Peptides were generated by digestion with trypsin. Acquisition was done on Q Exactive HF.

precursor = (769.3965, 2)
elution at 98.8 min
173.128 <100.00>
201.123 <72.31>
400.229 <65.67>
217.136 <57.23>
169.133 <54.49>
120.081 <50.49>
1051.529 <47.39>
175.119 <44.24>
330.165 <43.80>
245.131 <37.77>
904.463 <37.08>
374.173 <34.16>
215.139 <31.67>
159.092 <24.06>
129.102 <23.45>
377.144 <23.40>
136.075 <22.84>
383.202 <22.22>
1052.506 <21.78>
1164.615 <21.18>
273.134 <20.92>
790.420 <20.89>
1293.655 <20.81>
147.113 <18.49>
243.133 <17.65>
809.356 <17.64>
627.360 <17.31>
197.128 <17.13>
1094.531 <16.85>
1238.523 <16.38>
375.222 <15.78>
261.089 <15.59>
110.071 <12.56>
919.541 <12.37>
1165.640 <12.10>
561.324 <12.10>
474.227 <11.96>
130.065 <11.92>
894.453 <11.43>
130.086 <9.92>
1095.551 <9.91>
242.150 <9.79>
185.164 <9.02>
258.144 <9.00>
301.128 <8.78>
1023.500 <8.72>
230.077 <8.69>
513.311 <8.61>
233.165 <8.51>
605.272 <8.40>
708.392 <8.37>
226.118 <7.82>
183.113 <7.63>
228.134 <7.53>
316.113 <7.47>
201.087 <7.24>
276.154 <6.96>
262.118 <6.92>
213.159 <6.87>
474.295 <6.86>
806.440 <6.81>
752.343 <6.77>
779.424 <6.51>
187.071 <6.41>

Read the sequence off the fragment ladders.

Neutral mass 1536.778 Da (precursor m/z 769.3965, 2+).

y ions read from the C-terminal end; the starting point is water plus a proton (19.018):
y1 175.119: +156.101 = R
y3 400.229: +225.110 = a gap that could be P + Q
y4 513.311: +113.082 = L/I
y5 627.360: +114.049 = N
y6 790.420: +163.060 = Y
y7 904.463: +114.043 = N
y8 1051.529: +147.066 = F
y9 1164.615: +113.086 = L/I
y10 1293.655: +129.040 = E
Difference between MH+ and the last y ion: 244.13 = a gap that could be F + P, or L/I + M

The b ions, taken from the N-terminus, build up from a proton (1.007):
b2 245.131: +244.124 = a gap that could be F + P, or L/I + M
b3 374.173: +129.042 = E

These steps get as far as {244.124}ELFNYNL{225.110}R, leaving the gaps open. L = Leu or Ile.

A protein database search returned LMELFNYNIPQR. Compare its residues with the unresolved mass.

244.124 Da is LM, whose residues add up to 244.125.
225.110 Da is PQ, whose residues add up to 225.111.
Whole peptide: calculated 1536.776 Da, measured 1536.778.

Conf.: 99%
What each peak is: 400.229 y3; 217.136 a2; 120.081 Imm-F; 1051.529 y8; 175.119 y1; 245.131 b2; 904.463 y7; 374.173 b3; 136.075 Imm-Y; 383.202 y3-NH3; 1164.615 y9; 790.420 y6; 1293.655 y10; 627.360 y5; 513.311 y4